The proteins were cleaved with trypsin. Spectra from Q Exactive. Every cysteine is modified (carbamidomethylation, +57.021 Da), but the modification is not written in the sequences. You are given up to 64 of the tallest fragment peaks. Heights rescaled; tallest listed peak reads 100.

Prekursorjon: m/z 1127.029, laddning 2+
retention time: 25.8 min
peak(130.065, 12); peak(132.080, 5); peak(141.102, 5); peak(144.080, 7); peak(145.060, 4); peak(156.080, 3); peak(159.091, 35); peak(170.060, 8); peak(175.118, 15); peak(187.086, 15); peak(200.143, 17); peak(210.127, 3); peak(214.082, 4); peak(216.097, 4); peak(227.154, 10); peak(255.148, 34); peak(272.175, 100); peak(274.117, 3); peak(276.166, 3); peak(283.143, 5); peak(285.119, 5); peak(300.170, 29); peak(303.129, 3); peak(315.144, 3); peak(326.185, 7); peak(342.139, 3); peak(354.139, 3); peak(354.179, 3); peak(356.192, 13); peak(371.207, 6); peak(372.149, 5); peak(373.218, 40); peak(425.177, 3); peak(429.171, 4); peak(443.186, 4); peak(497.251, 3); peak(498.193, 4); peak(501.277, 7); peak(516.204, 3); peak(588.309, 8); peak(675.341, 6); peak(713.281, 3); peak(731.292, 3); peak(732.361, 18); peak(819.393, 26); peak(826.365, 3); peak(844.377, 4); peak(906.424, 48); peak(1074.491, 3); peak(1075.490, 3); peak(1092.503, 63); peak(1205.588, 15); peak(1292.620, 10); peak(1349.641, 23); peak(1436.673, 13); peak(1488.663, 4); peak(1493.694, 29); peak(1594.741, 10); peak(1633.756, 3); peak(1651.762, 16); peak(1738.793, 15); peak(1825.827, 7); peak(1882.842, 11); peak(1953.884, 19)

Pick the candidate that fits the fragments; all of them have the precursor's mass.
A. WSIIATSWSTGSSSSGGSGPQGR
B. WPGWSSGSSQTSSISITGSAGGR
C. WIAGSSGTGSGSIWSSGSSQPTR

Answer: C
Matched ions (b and y): 2 for A, 1 for B and 23 for C.

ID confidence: 0.99
Annotation: int. GS (145.060); immonium W (159.091); y1+ (175.118); int. SQ (216.097); a2+ (272.175); int. WS (274.117); y2+ (276.166); int. SSQ-H2O (285.119); b2+ (300.170); int. SSQ (303.129); y3-NH3+ (356.192); b3+ (371.207); y3+ (373.218); b5-H2O+ (497.251); y4+ (501.277); y5+ (588.309); y6+ (675.341); y7+ (732.361); y8+ (819.393); y9+ (906.424); y10-H2O+ (1074.491); y10-H2O+ M+1 (1075.490); y10+ (1092.503); y11+ (1205.588); y12+ (1292.620); y13+ (1349.641); y14+ (1436.673); y15+ (1493.694); y16+ (1594.741); y17-H2O+ (1633.756); y17+ (1651.762); y18+ (1738.793); y19+ (1825.827); y20+ (1882.842); y21+ (1953.884)